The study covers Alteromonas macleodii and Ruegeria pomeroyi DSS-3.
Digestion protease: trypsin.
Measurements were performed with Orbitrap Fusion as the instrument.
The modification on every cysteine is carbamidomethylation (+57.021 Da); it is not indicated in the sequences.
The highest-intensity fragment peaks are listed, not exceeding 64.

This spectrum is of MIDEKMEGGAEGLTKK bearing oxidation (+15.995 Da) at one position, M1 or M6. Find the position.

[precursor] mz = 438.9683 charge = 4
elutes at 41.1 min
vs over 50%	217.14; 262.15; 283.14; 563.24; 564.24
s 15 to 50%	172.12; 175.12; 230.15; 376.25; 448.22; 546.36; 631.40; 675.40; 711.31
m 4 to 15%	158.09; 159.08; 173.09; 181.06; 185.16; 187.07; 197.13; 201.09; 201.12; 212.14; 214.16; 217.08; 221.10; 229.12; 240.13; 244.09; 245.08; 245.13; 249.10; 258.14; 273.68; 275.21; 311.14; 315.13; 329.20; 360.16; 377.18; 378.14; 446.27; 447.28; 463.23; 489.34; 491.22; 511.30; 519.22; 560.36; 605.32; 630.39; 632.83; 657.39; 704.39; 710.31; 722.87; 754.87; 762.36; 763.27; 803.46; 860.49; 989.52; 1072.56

MIDEKM(ox)EGGAEGLTKK, with M6 as the site. It is M6, and not M1, that fits b2 at 245.13, b3 at 360.16 and y14++ at 754.87.

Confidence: firm, 99%
Interpreted peaks:
217.14 a2
546.36 y5
376.25 y3
675.40 y6
275.21 y2
329.20 y6-H2O++
244.09 internal-EGG
245.13 b2
657.39 y6-H2O
860.49 y9
754.87 y14++
803.46 y8
273.68 y5++
489.34 y4
360.16 b3
632.83 y12++
315.13 internal-EGGA
722.87 y14-CH4SO++
989.52 y10
1072.56 y11-CH4SO